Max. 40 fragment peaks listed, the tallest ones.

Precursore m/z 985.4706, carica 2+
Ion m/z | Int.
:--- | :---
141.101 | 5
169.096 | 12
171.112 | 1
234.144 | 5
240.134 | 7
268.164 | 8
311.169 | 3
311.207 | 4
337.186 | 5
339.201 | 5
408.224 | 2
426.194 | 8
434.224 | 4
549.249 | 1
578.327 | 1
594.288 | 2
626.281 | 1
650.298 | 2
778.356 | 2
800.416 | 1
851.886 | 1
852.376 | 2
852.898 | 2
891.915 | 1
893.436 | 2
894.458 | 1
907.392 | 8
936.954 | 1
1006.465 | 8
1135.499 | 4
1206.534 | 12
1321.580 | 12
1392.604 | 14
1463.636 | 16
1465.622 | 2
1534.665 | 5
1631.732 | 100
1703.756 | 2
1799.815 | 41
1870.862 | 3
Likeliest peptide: VAPAPAAADAEVEQTDAESK
ID confidence: confident, 99%
Next best: -
Modified residues: none | Elemental formula: C82H132N22O34 | Calculated mass: 1968.9276 Da | Error: -0.5 ppm | Explained intensity: 95% | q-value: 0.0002 | Protein: A-kinase anchor protein 8 (AKAP8, O43823) | Residues: 667-686 | Species: Homo sapiens | Precursor neutral mass: 1968.927 Da
Fragment assignments:
- y2, 234.144
- y4, 434.224
- y5, 549.249
- y6, 650.298
- y7, 778.356
- y8, 907.392
- y9, 1006.465
- y10, 1135.499
- y11, 1206.534
- y12, 1321.580
- y13, 1392.604
- y14, 1463.636
- y15, 1534.665
- y16, 1631.732
- y17++, 851.886
- y18, 1799.815
- y19, 1870.862
- b2, 171.112
- b3, 268.164
- b4, 339.201
- b7, 578.327
- y18-NH3++, 891.915
- a4, 311.207
- int(AP-CO), 141.101
- int(AP), 169.096
- int(APA), 240.134
- int(APAA), 311.169
- int(APAP), 337.186
- int(PAPAA), 408.224
- int(PAAAD), 426.194

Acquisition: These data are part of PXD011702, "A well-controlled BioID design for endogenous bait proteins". The sample material stems from Homo sapiens. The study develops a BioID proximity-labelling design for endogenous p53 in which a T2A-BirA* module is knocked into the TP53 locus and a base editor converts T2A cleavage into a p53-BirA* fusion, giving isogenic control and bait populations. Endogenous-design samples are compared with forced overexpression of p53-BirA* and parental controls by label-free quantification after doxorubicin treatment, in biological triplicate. Sample conditions: strain: HCT116; material: cells; treatment: doxorubicin and biotin; dose: doxorubicin 1 µM; biotin 50 µM; time: 24 h; medium: McCoy's 5A with dialyzed FBS; extract: streptavidin enrichment of biotinylated proteins. Cleaved with trypsin. Spectra were acquired on Q Exactive. Charge deconvolution was applied to those fragments whose charge was readable.